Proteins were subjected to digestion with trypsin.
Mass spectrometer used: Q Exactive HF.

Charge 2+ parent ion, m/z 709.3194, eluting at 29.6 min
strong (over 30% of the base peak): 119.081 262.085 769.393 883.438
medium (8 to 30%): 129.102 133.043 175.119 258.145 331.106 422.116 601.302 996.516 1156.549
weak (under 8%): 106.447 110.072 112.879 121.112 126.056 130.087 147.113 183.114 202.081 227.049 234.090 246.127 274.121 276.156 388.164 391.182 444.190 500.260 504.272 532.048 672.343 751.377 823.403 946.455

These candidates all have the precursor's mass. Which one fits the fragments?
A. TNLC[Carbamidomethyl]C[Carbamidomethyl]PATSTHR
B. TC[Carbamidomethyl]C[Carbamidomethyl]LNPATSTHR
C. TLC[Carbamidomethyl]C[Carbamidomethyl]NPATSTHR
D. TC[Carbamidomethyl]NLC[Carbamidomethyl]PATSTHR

B; TC[Carbamidomethyl]C[Carbamidomethyl]LNPATSTHR. The matched b and y ions number 5 for A, 10 for B, 6 for C and 7 for D.

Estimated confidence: very high
Assignments: y7 769.393, y8 883.438, b2 262.085, imm C(cam) 133.043, y1 175.119, b3 422.116, y9 996.516, y10 1156.549, y5 601.302, internal C[Carbamidomethyl]LN 388.164, internal C[Carbamidomethyl]L 274.121, internal C[Carbamidomethyl]L-CO 246.127, y4 500.260, y6 672.343, a2 234.090, imm H 110.072, y7-H2O 751.377